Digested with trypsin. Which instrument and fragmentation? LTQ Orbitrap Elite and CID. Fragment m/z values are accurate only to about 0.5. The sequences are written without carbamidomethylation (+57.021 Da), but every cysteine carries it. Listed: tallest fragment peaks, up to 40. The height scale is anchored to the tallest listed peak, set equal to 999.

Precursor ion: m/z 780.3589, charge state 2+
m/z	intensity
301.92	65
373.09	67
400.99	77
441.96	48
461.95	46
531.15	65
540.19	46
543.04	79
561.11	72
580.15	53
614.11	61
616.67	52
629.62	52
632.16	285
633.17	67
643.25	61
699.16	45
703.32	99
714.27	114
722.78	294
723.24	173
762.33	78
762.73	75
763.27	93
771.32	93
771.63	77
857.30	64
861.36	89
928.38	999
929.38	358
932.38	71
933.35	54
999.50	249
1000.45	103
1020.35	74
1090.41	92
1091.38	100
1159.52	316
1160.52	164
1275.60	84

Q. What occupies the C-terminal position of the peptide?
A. Residue: arginine (R).

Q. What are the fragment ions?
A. 531.15 = y5; 703.32 = y7; 928.38 = y10; 999.50 = y11; 1159.52 = y12; 580.15 = y12++; 722.78 = y15++; 301.92 = b3; 400.99 = b4; 561.11 = b5; 632.16 = b6; 857.30 = b9; 543.04 = b5-H2O; 614.11 = b6-H2O; 714.27 = y15-H2O++ or y15-NH3++; 771.32 = prec-H2O++; 633.17 = b6 isotope; 929.38 = y10 isotope; 1000.45 = y11 isotope; 1160.52 = y12 isotope

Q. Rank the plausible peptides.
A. DDAVCAPGAATGTTPR
Assignment confidence: 0.99
Other candidates: nothing close

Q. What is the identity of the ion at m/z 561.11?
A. The peak at m/z 561.11 comes from b5, that is, the first 5 residues (DDAVC), charge 1+.

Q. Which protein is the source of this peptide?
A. Cyclic di-GMP-binding protein (HLI17_06950, A0A7Y2R2J3, Rhizobium laguerreae), residues 515 to 530.